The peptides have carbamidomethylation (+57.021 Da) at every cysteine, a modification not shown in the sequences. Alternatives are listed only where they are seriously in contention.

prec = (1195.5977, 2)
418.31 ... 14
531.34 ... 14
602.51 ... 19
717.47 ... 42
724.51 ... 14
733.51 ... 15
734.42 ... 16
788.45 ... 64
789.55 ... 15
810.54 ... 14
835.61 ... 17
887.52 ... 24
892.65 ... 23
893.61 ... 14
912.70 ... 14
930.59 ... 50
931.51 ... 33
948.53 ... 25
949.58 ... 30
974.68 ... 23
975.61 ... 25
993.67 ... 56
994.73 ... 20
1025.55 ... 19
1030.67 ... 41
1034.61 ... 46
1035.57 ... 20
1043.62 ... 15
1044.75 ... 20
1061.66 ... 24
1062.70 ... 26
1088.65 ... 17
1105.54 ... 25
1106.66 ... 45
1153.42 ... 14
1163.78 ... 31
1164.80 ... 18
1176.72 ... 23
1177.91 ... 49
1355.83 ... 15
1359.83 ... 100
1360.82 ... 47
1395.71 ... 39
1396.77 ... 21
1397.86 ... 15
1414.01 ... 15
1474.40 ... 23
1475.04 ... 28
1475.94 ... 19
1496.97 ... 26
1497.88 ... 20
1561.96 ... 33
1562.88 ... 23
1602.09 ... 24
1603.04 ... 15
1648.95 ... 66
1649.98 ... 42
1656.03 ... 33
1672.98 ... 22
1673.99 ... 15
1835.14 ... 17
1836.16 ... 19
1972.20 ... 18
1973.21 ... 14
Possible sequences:
1. IDIVNWSSDPVEFVAN[Deamidated]ALSPSK with an M+1 precursor 90%
Mods: deamidation on N16
Elemental formula: C108H165N25O36
Calculated mass: 2388.1849 Da
Backbone bonds with an ion: 13 of 21
Source protein: Transcription termination/antitermination protein NusA (nusA, P32727)
Species: Bacillus subtilis
Observed mass: 2389.181 Da (M+1 peak)
Order not shown by the fragments: I1-N5, P10-V11, S19-K22
Fragment matches:
418.31	y4
531.34	y5
602.51	y6
717.47	y7
724.51	b6-17
788.45	y8
789.55	y8+i
810.54	b7-18
887.52	y9
1030.67	b9
1034.61	y10
1035.57	y10+i
1163.78	y11
1164.80	y11+i
1355.83	b12
1359.83	y13
1360.82	y13+i
1475.04	y14
1475.94	y14+i
1561.96	y15
1562.88	y15+i
1602.09	b14
1603.04	b14+i
1648.95	y16
1649.98	y16+i
1672.98	b15
1673.99	b15+i
1835.14	y17
1836.16	y17+i
1972.20	b18
1973.21	b18+i

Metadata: Organism: Bacillus subtilis subsp. subtilis str. 168. Recorded for this sample: strain: 168 trp+; material: cells (intracellular proteins); extract: Lys-C digest; method: LTQ Orbitrap Elite, CID. The peptide ions were fragmented by CID. Expect fragment mass errors of up to 0.5 m/z.